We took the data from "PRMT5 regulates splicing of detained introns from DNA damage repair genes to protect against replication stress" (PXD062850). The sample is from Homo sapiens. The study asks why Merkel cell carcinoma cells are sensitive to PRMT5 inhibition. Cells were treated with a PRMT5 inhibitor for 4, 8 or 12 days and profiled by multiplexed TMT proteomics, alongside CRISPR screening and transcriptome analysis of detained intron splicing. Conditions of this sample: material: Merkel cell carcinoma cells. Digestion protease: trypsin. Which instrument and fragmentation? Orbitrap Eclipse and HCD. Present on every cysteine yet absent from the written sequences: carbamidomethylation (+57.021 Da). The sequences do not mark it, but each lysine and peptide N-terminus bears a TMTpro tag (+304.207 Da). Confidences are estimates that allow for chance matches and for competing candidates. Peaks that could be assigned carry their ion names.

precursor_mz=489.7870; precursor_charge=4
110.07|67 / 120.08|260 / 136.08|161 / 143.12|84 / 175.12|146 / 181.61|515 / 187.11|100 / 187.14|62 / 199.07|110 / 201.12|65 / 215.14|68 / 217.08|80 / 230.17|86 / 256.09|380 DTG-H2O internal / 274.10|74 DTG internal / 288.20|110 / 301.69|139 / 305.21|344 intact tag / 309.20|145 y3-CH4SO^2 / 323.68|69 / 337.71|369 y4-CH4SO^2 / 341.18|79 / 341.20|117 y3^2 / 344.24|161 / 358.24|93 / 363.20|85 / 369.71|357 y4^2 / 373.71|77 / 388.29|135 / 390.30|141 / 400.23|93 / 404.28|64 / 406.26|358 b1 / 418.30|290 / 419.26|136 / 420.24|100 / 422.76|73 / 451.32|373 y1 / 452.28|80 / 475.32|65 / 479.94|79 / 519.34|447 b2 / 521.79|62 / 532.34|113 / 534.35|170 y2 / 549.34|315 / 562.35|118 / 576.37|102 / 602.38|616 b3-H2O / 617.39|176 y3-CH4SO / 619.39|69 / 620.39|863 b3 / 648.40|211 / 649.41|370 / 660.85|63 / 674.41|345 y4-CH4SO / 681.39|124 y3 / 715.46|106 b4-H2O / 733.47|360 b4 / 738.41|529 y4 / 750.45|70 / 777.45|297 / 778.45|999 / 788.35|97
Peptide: TLTIVDTGIGM[Oxidation]T[Dehydrated]K [weak]; alternatively TLTLVDTGIGM[Oxidation]T[Dehydrated]K [weak]
The sequence fits with Ile and with Leu.
Observed mass: 1955.119 Da